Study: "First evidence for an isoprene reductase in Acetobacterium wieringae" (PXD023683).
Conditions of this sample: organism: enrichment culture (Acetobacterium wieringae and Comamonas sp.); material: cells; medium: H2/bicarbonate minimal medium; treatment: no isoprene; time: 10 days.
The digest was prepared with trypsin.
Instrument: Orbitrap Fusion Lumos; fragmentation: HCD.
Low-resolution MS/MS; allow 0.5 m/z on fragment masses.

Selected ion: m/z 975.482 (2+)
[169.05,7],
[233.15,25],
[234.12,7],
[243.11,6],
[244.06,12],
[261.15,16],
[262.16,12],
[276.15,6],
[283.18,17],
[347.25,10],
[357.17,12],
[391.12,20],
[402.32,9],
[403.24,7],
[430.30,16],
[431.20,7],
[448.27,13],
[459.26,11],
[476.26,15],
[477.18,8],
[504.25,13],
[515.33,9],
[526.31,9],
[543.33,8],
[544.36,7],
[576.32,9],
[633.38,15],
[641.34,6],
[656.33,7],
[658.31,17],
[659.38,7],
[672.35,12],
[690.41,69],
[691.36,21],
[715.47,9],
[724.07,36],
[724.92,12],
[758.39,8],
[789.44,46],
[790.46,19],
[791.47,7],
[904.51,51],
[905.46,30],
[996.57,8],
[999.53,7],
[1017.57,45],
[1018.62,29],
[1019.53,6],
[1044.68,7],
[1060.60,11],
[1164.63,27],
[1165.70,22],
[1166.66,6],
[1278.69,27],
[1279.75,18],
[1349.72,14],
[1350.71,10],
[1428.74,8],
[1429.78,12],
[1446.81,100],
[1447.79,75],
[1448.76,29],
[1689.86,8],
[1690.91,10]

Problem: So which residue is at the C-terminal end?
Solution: Lysine, i.e. K.

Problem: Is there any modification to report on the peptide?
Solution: No, there is none to report.

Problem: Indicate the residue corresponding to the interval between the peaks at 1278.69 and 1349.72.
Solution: The spacing of 71.03 matches alanine (A), whose residue mass is 71.04.

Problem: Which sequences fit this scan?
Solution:
* LFGGEPANFLDVGGGATAEK (prob. 0.99)

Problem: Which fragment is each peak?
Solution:
y15	1446.81
y15 13C	1447.79
y8	690.41
y10	904.51
y9	789.44
y11	1017.57
y15²⁺	724.07
y10 13C	905.46
y11 13C	1018.62
y12	1164.63
y13	1278.69
a2	233.15
y12 13C	1165.70
y8 13C	691.36
y9 13C	790.46
y13 13C	1279.75
y4-H2O	430.30
b2	261.15
a5	476.26
y7	633.38
y14	1349.72
b5	504.25
y4	448.27
b7	672.35
b4-H2O	357.17
y15-NH3	1429.78
y3	347.25
y14 13C	1350.71
y6	576.32
a8	758.39
y15-H2O	1428.74
y18	1689.86
y11-H2O	999.53
y2	276.15
b2-H2O	243.11

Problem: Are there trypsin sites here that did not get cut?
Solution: No.

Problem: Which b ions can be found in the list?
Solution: b2, b5 and b7.